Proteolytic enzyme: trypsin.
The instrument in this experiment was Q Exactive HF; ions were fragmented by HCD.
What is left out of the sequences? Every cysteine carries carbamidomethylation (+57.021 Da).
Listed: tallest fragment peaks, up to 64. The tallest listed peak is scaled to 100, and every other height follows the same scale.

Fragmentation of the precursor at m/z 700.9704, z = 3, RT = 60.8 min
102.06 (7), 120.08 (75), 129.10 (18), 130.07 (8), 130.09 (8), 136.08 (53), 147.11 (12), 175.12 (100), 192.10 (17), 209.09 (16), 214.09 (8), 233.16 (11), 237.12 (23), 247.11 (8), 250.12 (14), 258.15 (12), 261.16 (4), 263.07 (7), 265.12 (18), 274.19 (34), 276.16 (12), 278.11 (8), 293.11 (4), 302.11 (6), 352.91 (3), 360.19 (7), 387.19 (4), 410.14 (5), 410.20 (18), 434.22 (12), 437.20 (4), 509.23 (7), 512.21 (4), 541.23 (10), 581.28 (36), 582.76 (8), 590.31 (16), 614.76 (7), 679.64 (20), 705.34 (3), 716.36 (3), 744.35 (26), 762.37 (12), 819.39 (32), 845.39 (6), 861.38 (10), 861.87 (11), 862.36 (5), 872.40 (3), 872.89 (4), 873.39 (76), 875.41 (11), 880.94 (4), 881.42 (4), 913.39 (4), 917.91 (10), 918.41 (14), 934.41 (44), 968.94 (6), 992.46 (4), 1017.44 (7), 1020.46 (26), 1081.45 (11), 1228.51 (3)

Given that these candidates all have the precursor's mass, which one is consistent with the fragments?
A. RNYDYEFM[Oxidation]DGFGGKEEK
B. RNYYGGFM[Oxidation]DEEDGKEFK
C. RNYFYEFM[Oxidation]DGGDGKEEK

RNYFYEFM[Oxidation]DGGDGKEEK, listed as C. Matching the b and y ions to the spectrum gives 5 for A, 2 for B and 19 for C.

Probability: 99%
Assignments:
- 147.11: y1
- 276.16: y2
- 590.31: y5
- 705.34: y6
- 762.37: y7
- 819.39: y8
- 410.20: y8^2
- 934.41: y9
- 1081.45: y10
- 541.23: y10^2
- 1228.51: y11
- 614.76: y11^2
- 434.22: b3
- 581.28: b4
- 744.35: b5
- 873.39: b6
- 437.20: b6^2
- 1020.46: b7
- 913.39: b15^2
- 129.10: y1-H2O
- 130.09: y1-NH3
- 258.15: y2-H2O
- 387.19: y3-H2O
- 509.23: y10-CH4SO^2
- 582.76: y11-CH4SO^2
- 716.36: a5
- 679.64: precursor-CH4SO^3
- 250.12: int NY-CO
- 263.07: int M[Oxidation]D
- 265.12: int YE-CO
- 278.11: int NY
- 293.11: int YE
- 410.14: int FM[Oxidation]D
- 102.06: imm(E)
- 120.08: imm(F)
- 136.08: imm(Y)